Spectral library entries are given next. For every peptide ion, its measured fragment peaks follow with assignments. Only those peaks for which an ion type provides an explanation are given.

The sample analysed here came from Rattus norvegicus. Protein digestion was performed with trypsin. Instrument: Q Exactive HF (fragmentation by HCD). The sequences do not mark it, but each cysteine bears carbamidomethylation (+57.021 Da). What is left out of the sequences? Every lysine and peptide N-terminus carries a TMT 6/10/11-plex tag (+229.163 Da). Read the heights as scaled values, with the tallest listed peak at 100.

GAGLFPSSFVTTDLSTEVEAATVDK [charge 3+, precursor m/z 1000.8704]
120.0814 (17) (immonium F)
201.1239 (6) (int. VT)
230.1705 (18) (cleaved tag)
300.1182 (7) (int. TTD-18)
318.1313 (12) (int. TTD)
376.2760 (65) (y1)
417.1998 (9) (int. VTTD)
491.3037 (100) (y2)
518.2609 (6) (int. PSSFV)
528.3351 (20) (b4)
590.3715 (35) (y3)
675.4037 (91) (b5)
691.4199 (59) (y4)
744.4473 (5) (y5-18)
762.4585 (47) (y5)
833.4962 (39) (y6)
859.4808 (10) (b7)
928.5056 (11) (b8-18)
944.5274 (11) (y7-18)
946.5239 (20) (b8)
962.5364 (37) (y7)
1061.6072 (25) (y8)
1093.5894 (25) (b9)
1190.6387 (10) (y9)
1192.6610 (49) (b10)
1291.6848 (10) (y10)
1293.6964 (14) (b11)
1378.7238 (12) (y11)
1394.7480 (6) (b12)
1509.7891 (15) (b13)
1622.8461 (10) (b14)
1709.8970 (6) (b15)
Est. probability: 0.99